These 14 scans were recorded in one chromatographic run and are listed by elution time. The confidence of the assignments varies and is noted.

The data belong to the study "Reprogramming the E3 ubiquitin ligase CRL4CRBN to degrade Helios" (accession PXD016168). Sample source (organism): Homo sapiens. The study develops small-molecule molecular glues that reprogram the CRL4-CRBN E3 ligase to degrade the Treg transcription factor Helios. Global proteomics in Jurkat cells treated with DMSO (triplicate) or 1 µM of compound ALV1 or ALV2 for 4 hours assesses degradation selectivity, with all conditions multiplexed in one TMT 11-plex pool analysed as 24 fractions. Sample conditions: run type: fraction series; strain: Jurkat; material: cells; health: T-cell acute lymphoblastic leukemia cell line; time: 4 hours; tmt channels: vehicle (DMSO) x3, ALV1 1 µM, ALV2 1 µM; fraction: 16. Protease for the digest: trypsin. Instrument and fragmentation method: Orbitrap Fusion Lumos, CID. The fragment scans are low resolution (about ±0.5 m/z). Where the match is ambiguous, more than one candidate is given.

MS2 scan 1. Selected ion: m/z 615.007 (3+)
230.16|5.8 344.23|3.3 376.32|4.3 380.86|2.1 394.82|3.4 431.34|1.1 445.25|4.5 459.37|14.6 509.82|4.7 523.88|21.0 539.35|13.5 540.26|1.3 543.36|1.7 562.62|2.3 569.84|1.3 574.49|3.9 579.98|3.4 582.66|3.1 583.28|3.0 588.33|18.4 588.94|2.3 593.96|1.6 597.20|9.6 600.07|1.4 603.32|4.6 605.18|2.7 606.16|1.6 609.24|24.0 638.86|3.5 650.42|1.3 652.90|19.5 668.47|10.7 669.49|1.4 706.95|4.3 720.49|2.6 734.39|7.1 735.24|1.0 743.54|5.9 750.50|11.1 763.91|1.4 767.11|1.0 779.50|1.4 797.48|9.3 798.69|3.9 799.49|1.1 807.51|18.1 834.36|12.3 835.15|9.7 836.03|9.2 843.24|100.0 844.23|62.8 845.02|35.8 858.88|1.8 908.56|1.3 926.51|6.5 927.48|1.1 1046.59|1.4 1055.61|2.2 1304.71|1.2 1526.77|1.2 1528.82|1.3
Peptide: [TMT6plex]-NSK[TMT6plex]EEEEYK[TMT6plex] [near certain]
PTMs: a TMT 6/10/11-plex tag on the N-terminus, a TMT 6/10/11-plex tag on K3 and a TMT 6/10/11-plex tag on K9
Formula: C72[13C]12H134N15[15N]3O27
Order not shown by the fragments: none
Interpreted peaks: y1 = 376.32, y2 = 539.35, y3 = 668.47, y4 = 797.48, y5 = 926.51, y6 = 1055.61, y7²⁺ = 706.95, y8²⁺ = 750.50, b1 = 344.23, b3²⁺ = 394.82, b4²⁺ = 459.37, b5 = 1046.59, b5²⁺ = 523.88, b6²⁺ = 588.33, b7 = 1304.71, b7²⁺ = 652.90, b8²⁺ = 734.39, precursor-H2O³⁺ = 609.24, y2 13C = 540.26, y3 13C = 669.49, y5 13C = 927.48

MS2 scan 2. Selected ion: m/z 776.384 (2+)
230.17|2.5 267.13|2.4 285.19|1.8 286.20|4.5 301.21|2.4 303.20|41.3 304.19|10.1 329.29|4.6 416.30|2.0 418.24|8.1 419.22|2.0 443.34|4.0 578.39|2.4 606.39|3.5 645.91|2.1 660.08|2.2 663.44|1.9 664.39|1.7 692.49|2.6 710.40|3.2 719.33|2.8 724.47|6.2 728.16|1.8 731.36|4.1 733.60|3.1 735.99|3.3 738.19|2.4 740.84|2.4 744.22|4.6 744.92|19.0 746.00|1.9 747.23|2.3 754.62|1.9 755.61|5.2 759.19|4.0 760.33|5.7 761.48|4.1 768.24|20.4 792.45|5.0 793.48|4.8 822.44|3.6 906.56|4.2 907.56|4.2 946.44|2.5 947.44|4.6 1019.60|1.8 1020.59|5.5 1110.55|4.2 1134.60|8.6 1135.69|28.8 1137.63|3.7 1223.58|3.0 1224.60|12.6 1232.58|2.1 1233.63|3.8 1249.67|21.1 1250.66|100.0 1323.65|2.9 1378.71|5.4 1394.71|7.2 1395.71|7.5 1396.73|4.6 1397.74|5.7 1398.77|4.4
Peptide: [TMT6plex]-VNYGENIDDQR [near certain]
PTMs: a TMT 6/10/11-plex tag on the N-terminus
Formula: C62[13C]4H103N18[15N]O24
Order not shown by the fragments: Q10-R11
Interpreted peaks: y2 = 303.20, y3 = 418.24, y6 = 760.33, y8 = 946.44, y10 = 1223.58, b1 = 329.29, b2 = 443.34, b3 = 606.39, b4 = 663.44, b5 = 792.45, b6 = 906.56, b7 = 1019.60, b8 = 1134.60, b9 = 1249.67, y2-H2O = 285.19, y2-NH3 = 286.20, b9-NH3 = 1232.58, a1 = 301.21, a3 = 578.39, precursor-NH3²⁺ = 768.24, y3 13C = 419.22

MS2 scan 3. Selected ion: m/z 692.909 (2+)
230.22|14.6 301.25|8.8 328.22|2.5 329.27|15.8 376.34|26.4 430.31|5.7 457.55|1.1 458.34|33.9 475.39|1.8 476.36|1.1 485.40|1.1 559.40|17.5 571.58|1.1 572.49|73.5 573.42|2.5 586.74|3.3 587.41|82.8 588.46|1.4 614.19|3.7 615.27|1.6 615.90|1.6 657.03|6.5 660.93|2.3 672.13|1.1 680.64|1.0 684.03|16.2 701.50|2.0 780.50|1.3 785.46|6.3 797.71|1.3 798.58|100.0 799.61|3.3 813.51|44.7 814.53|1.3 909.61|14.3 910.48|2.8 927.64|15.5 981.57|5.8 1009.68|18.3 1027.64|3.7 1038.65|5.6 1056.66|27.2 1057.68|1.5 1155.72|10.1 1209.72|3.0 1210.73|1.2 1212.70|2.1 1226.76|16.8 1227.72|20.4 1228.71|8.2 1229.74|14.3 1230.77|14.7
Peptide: [TMT6plex]-VEEPEPVK[TMT6plex] [near certain]
PTMs: a TMT 6/10/11-plex tag on the N-terminus and a TMT 6/10/11-plex tag on K8
Formula: C57[13C]8H107N11[15N]2O19
Order not shown by the fragments: P4-E5
Interpreted peaks: y1 = 376.34, y2 = 475.39, y3 = 572.49, y5 = 798.58, y6 = 927.64, y7 = 1056.66, b1 = 329.27, b2 = 458.34, b3 = 587.41, b5 = 813.51, b7 = 1009.68, y6-H2O = 909.61, y7-H2O = 1038.65, a1 = 301.25, a2 = 430.31, a3 = 559.40, a5 = 785.46, a7 = 981.57, precursor-H2O²⁺ = 684.03, y3 13C = 573.42, b3 13C = 588.46, y5 13C = 799.61, b5 13C = 814.53, y7 13C = 1057.68

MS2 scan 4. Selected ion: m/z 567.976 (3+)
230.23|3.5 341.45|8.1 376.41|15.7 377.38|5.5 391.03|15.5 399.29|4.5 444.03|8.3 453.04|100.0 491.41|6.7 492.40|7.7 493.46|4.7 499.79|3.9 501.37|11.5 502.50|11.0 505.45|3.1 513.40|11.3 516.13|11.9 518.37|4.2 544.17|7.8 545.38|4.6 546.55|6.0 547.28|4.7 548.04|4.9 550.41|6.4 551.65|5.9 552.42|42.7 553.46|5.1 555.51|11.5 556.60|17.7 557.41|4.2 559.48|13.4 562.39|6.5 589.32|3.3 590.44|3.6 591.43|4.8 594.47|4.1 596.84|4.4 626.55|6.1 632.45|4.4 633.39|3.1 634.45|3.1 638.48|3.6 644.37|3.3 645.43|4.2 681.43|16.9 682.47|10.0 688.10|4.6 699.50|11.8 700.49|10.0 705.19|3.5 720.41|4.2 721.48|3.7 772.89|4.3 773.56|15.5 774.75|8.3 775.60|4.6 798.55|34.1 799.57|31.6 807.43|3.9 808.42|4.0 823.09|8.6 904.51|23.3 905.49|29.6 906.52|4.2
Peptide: [TMT6plex]-TGLPTVPSSAYSHR [near certain]
PTMs: a TMT 6/10/11-plex tag on the N-terminus
Formula: C72[13C]4H121N20[15N]O23
Order not shown by the fragments: T1-L3, S9-Y11, S12-R14
Interpreted peaks: y3 = 399.29, y6 = 720.41, y7 = 807.43, y8 = 904.51, y8²⁺ = 453.04, y10²⁺ = 552.42, b3 = 501.37, b5 = 699.50, b6 = 798.55, b5-H2O = 681.43

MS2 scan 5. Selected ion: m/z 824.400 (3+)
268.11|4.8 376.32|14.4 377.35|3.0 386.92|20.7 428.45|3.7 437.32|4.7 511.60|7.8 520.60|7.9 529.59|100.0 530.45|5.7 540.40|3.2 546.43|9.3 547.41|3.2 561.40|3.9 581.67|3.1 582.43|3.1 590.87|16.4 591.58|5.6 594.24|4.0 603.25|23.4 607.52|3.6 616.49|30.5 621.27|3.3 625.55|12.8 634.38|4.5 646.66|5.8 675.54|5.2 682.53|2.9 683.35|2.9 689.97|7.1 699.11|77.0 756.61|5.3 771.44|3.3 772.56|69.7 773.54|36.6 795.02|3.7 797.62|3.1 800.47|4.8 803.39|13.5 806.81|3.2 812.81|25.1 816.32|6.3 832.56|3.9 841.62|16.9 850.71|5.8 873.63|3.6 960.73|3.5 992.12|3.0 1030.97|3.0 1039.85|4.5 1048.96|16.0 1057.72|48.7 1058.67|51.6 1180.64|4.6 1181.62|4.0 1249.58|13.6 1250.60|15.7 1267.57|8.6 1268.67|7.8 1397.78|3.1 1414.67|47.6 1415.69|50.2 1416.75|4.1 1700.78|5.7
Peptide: [TMT6plex]-DSESSNDDTSFPSTPEGIK[TMT6plex] [near certain]
PTMs: a TMT 6/10/11-plex tag on the N-terminus and a TMT 6/10/11-plex tag on K19
Formula: C98[13C]8H165N23[15N]2O42
Order not shown by the fragments: D1-E3, S4-T9
Interpreted peaks: y1 = 376.32, y3 = 546.43, y4 = 675.54, y5 = 772.56, y5²⁺ = 386.92, y6 = 873.63, y6²⁺ = 437.32, y7 = 960.73, y8 = 1057.72, y8²⁺ = 529.59, y9²⁺ = 603.25, y10²⁺ = 646.66, b3 = 561.40, b9 = 1180.64, b9²⁺ = 590.87, b10 = 1267.57, b10²⁺ = 634.38, b11 = 1414.67, b12²⁺ = 756.61, b17²⁺ = 992.12, b18²⁺ = 1048.96, b10-H2O = 1249.58, b10-NH3 = 1250.60, b10-H2O²⁺ = 625.55, b11-H2O²⁺ = 699.11, b14-H2O²⁺ = 841.62, y13-NH3²⁺ or y13-H2O²⁺ = 803.39, y1 13C = 377.35, y3 13C = 547.41, y5 13C = 773.54, b9 13C = 1181.62, b10 13C = 1268.67, b11 13C = 1415.69

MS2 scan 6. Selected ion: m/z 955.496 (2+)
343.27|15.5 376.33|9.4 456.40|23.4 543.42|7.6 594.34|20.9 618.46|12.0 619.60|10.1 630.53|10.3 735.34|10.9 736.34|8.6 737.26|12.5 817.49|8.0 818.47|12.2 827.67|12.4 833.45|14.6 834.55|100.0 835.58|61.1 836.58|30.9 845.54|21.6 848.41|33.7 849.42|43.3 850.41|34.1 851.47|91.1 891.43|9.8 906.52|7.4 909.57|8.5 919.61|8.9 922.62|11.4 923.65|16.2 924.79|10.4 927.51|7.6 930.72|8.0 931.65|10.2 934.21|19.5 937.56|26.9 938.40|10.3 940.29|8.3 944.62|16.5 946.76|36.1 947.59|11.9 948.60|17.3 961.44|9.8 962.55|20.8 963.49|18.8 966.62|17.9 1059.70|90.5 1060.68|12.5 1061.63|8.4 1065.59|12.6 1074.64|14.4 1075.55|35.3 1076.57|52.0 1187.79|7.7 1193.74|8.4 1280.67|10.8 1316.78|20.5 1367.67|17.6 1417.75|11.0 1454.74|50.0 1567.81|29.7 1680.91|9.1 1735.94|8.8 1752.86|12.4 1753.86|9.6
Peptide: [TMT6plex]-LISSSQVDQETGFNR [near certain]
PTMs: a TMT 6/10/11-plex tag on the N-terminus
Formula: C78[13C]4H133N22[15N]O29
Order not shown by the fragments: G12-N14
Interpreted peaks: y5 = 594.34, y7 = 851.47, y8 = 966.62, y9 = 1065.59, y10 = 1193.74, y11 = 1280.67, y12 = 1367.67, y13 = 1454.74, y14 = 1567.81, b1 = 343.27, b2 = 456.40, b3 = 543.42, b4 = 630.53, b6 = 845.54, b7 = 944.62, b8 = 1059.70, b9 = 1187.79, b10 = 1316.78, b11 = 1417.75, b14 = 1735.94, y7-H2O = 833.45, b6-H2O = 827.67, b7-NH3 = 927.51, a6 = 817.49, precursor-H2O²⁺ = 946.76, b8 13C = 1060.68

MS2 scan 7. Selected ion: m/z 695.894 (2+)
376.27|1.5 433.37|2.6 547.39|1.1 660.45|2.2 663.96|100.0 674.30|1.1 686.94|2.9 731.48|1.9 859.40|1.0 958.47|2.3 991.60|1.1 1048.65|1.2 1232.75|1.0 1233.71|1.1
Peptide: [TMT6plex]-GLFYSM[Oxidation]AK[TMT6plex] [very likely]
PTMs: a TMT 6/10/11-plex tag on the N-terminus, oxidation on M6 and a TMT 6/10/11-plex tag on K8
Formula: C59[13C]8H105N11[15N]2O16S
Order not shown by the fragments: G1-F3, Y4-A7
Interpreted peaks: y1 = 376.27, b3 = 547.39, precursor-H2O²⁺ = 686.94

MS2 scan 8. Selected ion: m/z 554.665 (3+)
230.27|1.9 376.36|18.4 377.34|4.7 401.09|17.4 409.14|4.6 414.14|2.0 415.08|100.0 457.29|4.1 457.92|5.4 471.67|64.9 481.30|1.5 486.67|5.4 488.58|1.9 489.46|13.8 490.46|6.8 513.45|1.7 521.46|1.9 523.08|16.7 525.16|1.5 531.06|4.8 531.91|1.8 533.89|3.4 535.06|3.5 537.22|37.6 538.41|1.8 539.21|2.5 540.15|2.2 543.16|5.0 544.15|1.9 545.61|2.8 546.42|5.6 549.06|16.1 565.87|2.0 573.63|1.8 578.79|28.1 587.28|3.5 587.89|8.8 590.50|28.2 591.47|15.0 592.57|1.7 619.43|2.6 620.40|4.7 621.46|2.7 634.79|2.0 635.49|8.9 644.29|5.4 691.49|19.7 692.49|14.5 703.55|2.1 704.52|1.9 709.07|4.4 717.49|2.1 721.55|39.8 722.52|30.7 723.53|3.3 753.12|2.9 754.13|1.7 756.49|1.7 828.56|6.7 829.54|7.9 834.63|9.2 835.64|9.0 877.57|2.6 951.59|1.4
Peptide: [TMT6plex]-QYVAHIMTLK[TMT6plex] [near certain]
PTMs: a TMT 6/10/11-plex tag on the N-terminus and a TMT 6/10/11-plex tag on K10
Formula: C71[13C]8H130N16[15N]2O18S
Order not shown by the fragments: Q1-V3
Interpreted peaks: y1 = 376.36, y2 = 489.46, y3 = 590.50, y4 = 721.55, y5 = 834.63, b3 = 620.40, b4 = 691.49, b5 = 828.56, b5²⁺ = 415.08, b6²⁺ = 471.67, b7²⁺ = 537.22, y4-H2O = 703.55, b8-H2O²⁺ or b8-NH3²⁺ = 578.79, precursor-H2O³⁺ = 549.06, y1 13C = 377.34

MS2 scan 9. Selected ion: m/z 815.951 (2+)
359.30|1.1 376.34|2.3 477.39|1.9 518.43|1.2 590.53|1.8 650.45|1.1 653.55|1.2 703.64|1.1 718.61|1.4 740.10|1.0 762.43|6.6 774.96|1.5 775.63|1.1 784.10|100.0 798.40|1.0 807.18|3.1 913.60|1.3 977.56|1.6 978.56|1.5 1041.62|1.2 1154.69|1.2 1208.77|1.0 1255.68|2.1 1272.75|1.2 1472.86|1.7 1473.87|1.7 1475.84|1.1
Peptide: [TMT6plex]-EYQMM[Oxidation]LLTK[TMT6plex] [toss-up]; alternatively [TMT6plex]-EYQM[Oxidation]MLLTK[TMT6plex] [toss-up]
Interpreted peaks (first sequence): y1 = 376.34, y2 = 477.39, y3 = 590.53, b3 = 650.45, b6 = 1041.62, b7 = 1154.69, b8 = 1255.68, precursor-H2O²⁺ = 807.18

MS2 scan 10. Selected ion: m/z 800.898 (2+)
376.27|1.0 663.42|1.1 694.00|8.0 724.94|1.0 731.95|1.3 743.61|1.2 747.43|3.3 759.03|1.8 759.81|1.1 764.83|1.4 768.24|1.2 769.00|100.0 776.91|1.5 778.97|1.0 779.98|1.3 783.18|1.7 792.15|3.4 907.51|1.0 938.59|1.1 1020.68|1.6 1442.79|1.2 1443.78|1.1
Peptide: [TMT6plex]-C[Carbamidomethyl]SSVMLLGMM[Oxidation]AR [toss-up]; alternatively [TMT6plex]-C[Carbamidomethyl]SSVMLLGM[Oxidation]MAR [long shot]
Interpreted peaks (first sequence): b6 = 907.51, precursor-H2O²⁺ = 792.15

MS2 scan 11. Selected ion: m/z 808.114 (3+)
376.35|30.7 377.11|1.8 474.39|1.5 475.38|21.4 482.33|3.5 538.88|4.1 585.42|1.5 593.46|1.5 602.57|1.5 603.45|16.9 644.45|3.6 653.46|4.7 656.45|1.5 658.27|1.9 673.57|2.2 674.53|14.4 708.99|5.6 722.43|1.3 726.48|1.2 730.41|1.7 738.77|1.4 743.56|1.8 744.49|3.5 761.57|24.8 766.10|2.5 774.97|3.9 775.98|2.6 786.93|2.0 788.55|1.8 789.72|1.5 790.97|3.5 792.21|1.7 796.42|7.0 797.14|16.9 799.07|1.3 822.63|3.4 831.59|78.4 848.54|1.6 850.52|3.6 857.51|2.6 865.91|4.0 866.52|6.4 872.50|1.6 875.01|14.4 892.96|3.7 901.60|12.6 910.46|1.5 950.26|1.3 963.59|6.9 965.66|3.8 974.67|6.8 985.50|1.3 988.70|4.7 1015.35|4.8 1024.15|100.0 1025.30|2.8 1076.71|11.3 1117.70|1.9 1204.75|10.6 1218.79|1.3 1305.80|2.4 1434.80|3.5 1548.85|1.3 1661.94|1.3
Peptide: [TMT6plex]-EAYEQLLQTENLSAQVK[TMT6plex] [near certain]
PTMs: a TMT 6/10/11-plex tag on the N-terminus and a TMT 6/10/11-plex tag on K17
Formula: C101[13C]8H178N24[15N]2O35
Order not shown by the fragments: E1-E4
Interpreted peaks: y1 = 376.35, y2 = 475.38, y3 = 603.45, y4 = 674.53, y5 = 761.57, y7 = 988.70, y8 = 1117.70, y9 = 1218.79, b4 = 722.43, b5 = 850.52, b6 = 963.59, b6²⁺ = 482.33, b7 = 1076.71, b7²⁺ = 538.88, b8 = 1204.75, b9 = 1305.80, b9²⁺ = 653.46, b10 = 1434.80, b11 = 1548.85, b11²⁺ = 774.97, b12 = 1661.94, b12²⁺ = 831.59, b13²⁺ = 875.01, b15²⁺ = 974.67, b16²⁺ = 1024.15, y5-NH3 = 744.49, b9-H2O²⁺ = 644.45, b10-H2O²⁺ = 708.99, b11-H2O²⁺ = 766.10, b14-H2O²⁺ = 901.60, b15-H2O²⁺ = 965.66, b16-H2O²⁺ = 1015.35

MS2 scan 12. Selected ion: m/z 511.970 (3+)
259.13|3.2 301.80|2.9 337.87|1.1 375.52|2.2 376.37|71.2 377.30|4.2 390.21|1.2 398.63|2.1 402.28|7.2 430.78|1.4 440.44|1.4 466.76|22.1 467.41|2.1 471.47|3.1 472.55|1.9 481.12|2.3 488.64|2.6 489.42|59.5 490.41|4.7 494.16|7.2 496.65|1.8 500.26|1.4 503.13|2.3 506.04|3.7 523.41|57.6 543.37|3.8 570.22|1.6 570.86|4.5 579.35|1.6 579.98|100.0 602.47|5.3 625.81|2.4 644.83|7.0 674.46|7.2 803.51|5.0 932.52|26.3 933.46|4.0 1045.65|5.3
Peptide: [TMT6plex]-EALMEEILK[TMT6plex] [near certain]
PTMs: a TMT 6/10/11-plex tag on the N-terminus and a TMT 6/10/11-plex tag on K9
Formula: C63[13C]8H122N12[15N]2O20S
Order not shown by the fragments: E1-L3
Interpreted peaks: y1 = 376.37, y2 = 489.42, y3 = 602.47, y3²⁺ = 301.80, b3 = 543.37, b4 = 674.46, b5 = 803.51, b6 = 932.52, b6²⁺ = 466.76, b7 = 1045.65, b7²⁺ = 523.41, b8²⁺ = 579.98, y2-H2O = 471.47, b8-H2O²⁺ = 570.86, precursor-H2O³⁺ = 506.04, y1 13C = 377.30, y2 13C = 490.41, b6 13C = 933.46

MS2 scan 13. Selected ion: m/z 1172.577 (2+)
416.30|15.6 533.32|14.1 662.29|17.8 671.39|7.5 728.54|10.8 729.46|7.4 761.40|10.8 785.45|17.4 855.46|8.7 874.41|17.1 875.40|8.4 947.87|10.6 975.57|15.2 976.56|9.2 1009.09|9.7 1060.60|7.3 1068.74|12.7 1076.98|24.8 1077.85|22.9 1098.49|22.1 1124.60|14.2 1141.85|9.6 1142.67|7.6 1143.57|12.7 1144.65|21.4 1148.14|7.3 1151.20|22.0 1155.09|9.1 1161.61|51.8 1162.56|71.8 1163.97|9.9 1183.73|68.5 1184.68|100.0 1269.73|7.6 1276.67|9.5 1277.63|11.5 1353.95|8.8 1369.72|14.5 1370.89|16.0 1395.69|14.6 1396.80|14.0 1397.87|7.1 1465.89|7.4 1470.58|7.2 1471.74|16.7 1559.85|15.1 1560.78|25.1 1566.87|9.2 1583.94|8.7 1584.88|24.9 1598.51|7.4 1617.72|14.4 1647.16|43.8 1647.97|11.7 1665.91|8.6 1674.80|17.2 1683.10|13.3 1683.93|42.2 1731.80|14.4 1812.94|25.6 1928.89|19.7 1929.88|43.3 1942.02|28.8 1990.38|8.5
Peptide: [TMT6plex]-VSPTGGGPWDWTLVEEGDGR [near certain]
PTMs: a TMT 6/10/11-plex tag on the N-terminus
Formula: C101[13C]4H155N26[15N]O34
Order not shown by the fragments: V1-S2, P3-G5, P8-W9, E16-R20
Interpreted peaks: y5 = 533.32, y6 = 662.29, y7 = 761.40, y8 = 874.41, y9 = 975.57, y10 = 1161.61, y11 = 1276.67, y13 = 1559.85, y18 = 1928.89, b2 = 416.30, b5 = 671.39, b6 = 728.54, b7 = 785.45, b9 = 1068.74, b10 = 1183.73, b11 = 1369.72, b12 = 1470.58, b13 = 1583.94, y10-H2O = 1143.57, y8 13C = 875.40, y9 13C = 976.56

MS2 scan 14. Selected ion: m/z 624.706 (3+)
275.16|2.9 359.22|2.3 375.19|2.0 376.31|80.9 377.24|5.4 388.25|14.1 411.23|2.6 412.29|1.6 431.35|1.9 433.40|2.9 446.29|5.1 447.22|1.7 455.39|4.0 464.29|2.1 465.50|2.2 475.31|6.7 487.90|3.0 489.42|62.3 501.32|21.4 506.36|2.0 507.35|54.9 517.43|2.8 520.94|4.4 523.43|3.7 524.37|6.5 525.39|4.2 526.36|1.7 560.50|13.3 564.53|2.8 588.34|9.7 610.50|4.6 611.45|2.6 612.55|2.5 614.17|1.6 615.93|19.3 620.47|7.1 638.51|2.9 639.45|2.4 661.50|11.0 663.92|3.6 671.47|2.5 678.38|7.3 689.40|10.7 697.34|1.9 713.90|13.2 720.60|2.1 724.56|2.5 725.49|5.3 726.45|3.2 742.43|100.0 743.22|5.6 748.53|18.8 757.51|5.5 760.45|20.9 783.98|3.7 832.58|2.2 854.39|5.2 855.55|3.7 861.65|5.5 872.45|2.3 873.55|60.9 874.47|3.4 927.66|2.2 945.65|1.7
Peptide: [TMT6plex]-EGAILTLLSDIASALR [likely]; alternatively [TMT6plex]-EQTGRGSK[TMT6plex]GHK[TMT6plex] [long shot]
Interpreted peaks (first sequence): y4 = 446.29, y5 = 517.43, y8 = 832.58, b7 = 927.66, b12²⁺ = 713.90, a2 = 388.25, b13-H2O²⁺ or y15-H2O²⁺ = 748.53, y4 13C = 447.22